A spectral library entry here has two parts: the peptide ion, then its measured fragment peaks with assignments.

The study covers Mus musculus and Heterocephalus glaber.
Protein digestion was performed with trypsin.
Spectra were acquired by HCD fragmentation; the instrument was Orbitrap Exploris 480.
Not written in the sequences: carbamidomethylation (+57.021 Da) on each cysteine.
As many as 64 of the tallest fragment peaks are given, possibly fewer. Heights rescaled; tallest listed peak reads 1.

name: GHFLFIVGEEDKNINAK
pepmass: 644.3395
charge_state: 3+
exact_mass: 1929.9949
mz: [110.071, 120.081, 122.072, 129.103, 130.086, 136.076, 147.113, 150.067, 167.093, 178.061, 185.166, 187.072, 195.088, 218.151, 226.119, 227.933, 227.965, 233.165, 261.160, 315.167, 324.147, 332.193, 342.156, 344.210, 374.247, 408.230, 445.278, 455.242, 457.243, 521.309, 559.324, 559.778, 567.272, 574.314, 600.306, 602.310, 608.812, 632.991, 648.015, 665.350, 680.351, 687.411, 715.393, 738.889, 786.358, 795.432, 795.930, 802.445, 814.463, 841.386, 868.957, 885.432, 914.464, 931.482, 932.499, 971.487, 1060.526, 1068.519, 1099.539, 1100.535, 1117.549, 1216.620, 1329.709, 1330.697]
relInt: [0.143, 0.208, 0.081, 0.291, 0.092, 0.056, 0.180, 0.075, 0.357, 0.263, 0.048, 0.060, 1.000, 0.112, 0.045, 0.248, 0.087, 0.304, 0.460, 0.047, 0.054, 0.128, 0.477, 0.046, 0.098, 0.246, 0.069, 0.203, 0.047, 0.052, 0.175, 0.081, 0.072, 0.119, 0.047, 0.451, 0.166, 0.097, 0.051, 0.081, 0.070, 0.190, 0.341, 0.083, 0.090, 0.054, 0.072, 0.162, 0.068, 0.126, 0.043, 0.055, 0.046, 0.126, 0.052, 0.058, 0.098, 0.050, 0.055, 0.110, 0.475, 0.247, 0.053, 0.058]
annotation: ["imm(H)", "imm(F)", null, "y1-H2O", "y1-NH3", null, "y1", null, "a2", null, null, "GE internal", "b2", "y2", null, null, null, "FL-CO internal", "FL internal", "y3-NH3", "b3-H2O", "y3", "b3", "y6^2", "LFI internal", "FLF internal", "y4", "b4", "y8-H2O^2", "FLFI internal", "y5", null, null, "a5", "y11-NH3^2", "b5", "y11^2", null, null, "y12^2", null, "y6", "b6", "y13^2", null, "y14^2", "y14^2+i", "y7", "b7", null, "y15^2", null, "y8-NH3", "y8", null, null, "y9", null, "y10-H2O", "y10-NH3", "y10", "y11", "y12", null]
Estimated confidence: secure

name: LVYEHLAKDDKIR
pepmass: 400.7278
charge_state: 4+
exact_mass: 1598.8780
mz: [110.071, 120.081, 129.102, 136.076, 173.129, 173.148, 175.119, 185.166, 201.102, 201.123, 219.150, 223.155, 227.924, 227.956, 235.145, 237.135, 249.098, 251.150, 255.146, 265.118, 266.164, 267.109, 272.172, 272.210, 288.202, 343.197, 362.181, 365.883, 376.217, 380.192, 384.203, 408.894, 416.299, 423.245, 426.252, 430.176, 463.250, 479.790, 480.256, 496.276, 496.608, 499.786, 512.297, 513.301, 531.325, 539.311, 548.317, 579.326, 603.835, 611.369, 612.837, 614.357, 615.368, 646.348, 694.372, 726.395, 727.397, 751.422, 752.429, 774.449, 840.479, 845.488, 958.562, 959.580]
relInt: [0.119, 0.068, 0.072, 0.124, 0.568, 0.026, 0.092, 0.072, 0.015, 0.065, 0.034, 0.018, 0.034, 0.077, 0.038, 0.030, 0.014, 0.018, 0.022, 0.037, 0.098, 0.023, 1.000, 0.024, 0.032, 0.027, 0.015, 0.055, 0.032, 0.014, 0.080, 0.014, 0.057, 0.029, 0.014, 0.045, 0.068, 0.035, 0.162, 0.018, 0.023, 0.049, 0.027, 0.036, 0.035, 0.016, 0.096, 0.044, 0.032, 0.026, 0.053, 0.030, 0.040, 0.045, 0.087, 0.140, 0.255, 0.022, 0.037, 0.022, 0.022, 0.068, 0.054, 0.027]
annotation: ["imm(H)", null, null, "imm(Y)", null, null, "y1", "a2", null, null, null, null, null, null, null, null, null, null, null, null, "y4^2", null, null, null, "y2", null, "EHL-H2O internal", "y9^3", "b3", "EHL internal", null, "y10^3", "y3", "y7^2", null, "YEH internal", "y11^3", "y8^2", null, "y12^3", "y12^3+i", null, null, null, "y4", "y9-H2O^2", "y9^2", null, "y10-H2O^2", null, "y10^2", null, null, "y5", "y11^2", null, null, null, null, "y6", null, "y7", "y8", null]
Estimated confidence: secure